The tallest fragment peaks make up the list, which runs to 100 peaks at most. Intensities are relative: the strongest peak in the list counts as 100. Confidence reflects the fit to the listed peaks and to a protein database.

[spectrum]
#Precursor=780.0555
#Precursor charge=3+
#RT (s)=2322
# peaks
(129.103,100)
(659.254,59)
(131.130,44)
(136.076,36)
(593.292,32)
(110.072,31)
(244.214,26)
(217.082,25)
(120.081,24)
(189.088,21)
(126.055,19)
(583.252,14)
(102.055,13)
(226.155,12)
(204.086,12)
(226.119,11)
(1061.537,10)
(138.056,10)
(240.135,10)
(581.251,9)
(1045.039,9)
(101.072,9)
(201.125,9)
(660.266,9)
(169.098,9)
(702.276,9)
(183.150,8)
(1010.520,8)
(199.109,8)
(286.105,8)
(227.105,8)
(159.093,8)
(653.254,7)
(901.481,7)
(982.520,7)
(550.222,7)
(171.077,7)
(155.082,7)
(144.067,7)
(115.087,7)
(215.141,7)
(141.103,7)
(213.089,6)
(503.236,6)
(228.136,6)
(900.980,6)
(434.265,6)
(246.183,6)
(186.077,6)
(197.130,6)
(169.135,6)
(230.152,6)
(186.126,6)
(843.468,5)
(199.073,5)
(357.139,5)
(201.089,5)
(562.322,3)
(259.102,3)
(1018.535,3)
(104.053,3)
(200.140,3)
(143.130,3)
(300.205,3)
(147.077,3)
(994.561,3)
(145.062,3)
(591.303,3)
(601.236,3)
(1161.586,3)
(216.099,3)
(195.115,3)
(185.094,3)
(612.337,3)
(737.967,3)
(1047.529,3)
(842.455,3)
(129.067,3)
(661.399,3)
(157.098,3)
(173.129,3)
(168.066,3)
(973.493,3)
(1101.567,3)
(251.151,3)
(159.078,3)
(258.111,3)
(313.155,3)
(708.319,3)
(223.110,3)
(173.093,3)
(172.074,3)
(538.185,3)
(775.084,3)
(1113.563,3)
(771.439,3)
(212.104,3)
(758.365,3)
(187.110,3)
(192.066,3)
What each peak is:
136.076  immonium Y
217.082  b2
189.088  a2
102.055  immonium E
1061.537  y19²⁺
581.251  b11-NH3²⁺
101.072  immonium Q
286.105  b3-H2O
653.254  b6
901.481  y16²⁺ 13C
982.520  y17²⁺
900.980  y16²⁺
434.265  y4
246.183  y2
843.468  y15²⁺
199.073  b2-H2O
357.139  b4-H2O
562.322  y5
661.399  y6
973.493  y17-H2O²⁺
Matches:
* SESAYDAQRAVEEQIVQSTKV [90%]
Formula: C98H160N28O38 | Theoretical neutral mass: 2337.1448 Da | Share of listed intensity explained: 22% | Bond coverage: 8 of 20 | Source protein: Aspartate, glycine, lysine and serine-rich protein (LOC103512488, A0A3Q0IZR5) | Protein positions: 587-607 | Taxon: Diaphorina citri | Precursor neutral mass: 2337.145 Da | Stretches of unproven order: S1-E2, S3-A4, A7-I15, S18-T19, K20-V21

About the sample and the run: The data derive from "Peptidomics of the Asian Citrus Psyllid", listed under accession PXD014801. Sample organism: Diaphorina citri. No protease step here; the peptides were measured undigested. The measurements were made on Orbitrap Fusion Lumos.